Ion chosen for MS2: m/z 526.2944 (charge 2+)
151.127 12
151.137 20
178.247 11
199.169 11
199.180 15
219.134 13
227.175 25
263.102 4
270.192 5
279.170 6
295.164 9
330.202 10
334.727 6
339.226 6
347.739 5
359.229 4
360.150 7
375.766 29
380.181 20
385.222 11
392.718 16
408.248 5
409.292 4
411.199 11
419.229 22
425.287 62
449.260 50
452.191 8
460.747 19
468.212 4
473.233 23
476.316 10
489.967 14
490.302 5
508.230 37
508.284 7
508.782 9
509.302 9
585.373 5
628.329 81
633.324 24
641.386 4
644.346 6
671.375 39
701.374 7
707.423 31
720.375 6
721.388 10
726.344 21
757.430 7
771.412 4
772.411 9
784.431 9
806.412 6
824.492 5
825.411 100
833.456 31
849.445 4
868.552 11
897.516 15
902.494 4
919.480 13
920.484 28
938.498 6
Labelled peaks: 199.18 = a(2); 227.18 = b(2); 726.34 = y(6); 825.41 = y(7); 849.45 = b(7); 920.48 = b(8); 938.50 = y(8)
Peptide: ILVDFFNAL
Probability correct: 0.99
Modified residues: none
Calculated mass: 1050.5750 Da
Precursor error: -0.7 ppm
Matched intensity: 19%
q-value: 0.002
Source protein: Excitatory amino acid transporter 3 (SLC1A1, P43005)
Protein positions: 235-243
Species: Homo sapiens

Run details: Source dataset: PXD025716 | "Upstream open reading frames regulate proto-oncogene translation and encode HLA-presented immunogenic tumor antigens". Source species: Homo sapiens. Experimental condition: material: CD34-enriched hematopoietic progenitor cells from mobilized blood; clinical group: benign (no hematological malignancy); extract: HLA class I peptides (W6/32 immunoaffinity); method: nano-LC-MS/MS, Orbitrap Fusion Lumos, CID, positive. Measurement was carried out with no protease digestion. The method of fragmentation was CID.